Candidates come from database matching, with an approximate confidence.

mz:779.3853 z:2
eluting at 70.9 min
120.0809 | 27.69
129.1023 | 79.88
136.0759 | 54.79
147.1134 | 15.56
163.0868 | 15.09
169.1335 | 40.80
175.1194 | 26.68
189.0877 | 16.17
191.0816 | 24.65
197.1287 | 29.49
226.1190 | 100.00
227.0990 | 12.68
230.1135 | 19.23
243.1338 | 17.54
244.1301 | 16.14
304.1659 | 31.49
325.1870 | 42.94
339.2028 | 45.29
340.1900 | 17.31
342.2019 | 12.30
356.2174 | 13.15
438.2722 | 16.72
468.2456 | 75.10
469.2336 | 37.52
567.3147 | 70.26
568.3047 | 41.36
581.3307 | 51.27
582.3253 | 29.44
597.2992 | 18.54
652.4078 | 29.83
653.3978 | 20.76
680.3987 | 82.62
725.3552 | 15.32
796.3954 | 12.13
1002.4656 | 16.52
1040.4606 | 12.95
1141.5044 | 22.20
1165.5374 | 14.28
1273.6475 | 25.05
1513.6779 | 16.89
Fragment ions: y1 +K = 147.1134, y5 = 597.2992, y7 +GA = 725.3552, y8 +A = 796.3954, y10 +DE = 1040.4606, y11 +T = 1141.5044, b1 +[Carbamyl]-F = 191.0816, b2 +I = 304.1659, y1-H2O = 129.1023, a1 = 163.0868, F immonium = 120.0809
Top hit: [Carbamyl]-FILTDEAGAPESHK
ID confidence: 85%
Elemental formula: C68H104N18O24
Mass error: +5.7 ppm
Bond coverage: 8 of 13
Precursor neutral mass: 1556.756 Da
Stretches of unproven order: D5-E6, G8-A9, P10-H13

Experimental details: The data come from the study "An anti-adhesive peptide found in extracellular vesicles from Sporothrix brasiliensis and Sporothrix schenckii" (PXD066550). This sample is of Sporothrix sp. origin. The proteins underwent trypsin digestion. Measured on Orbitrap Exploris 480 (HCD).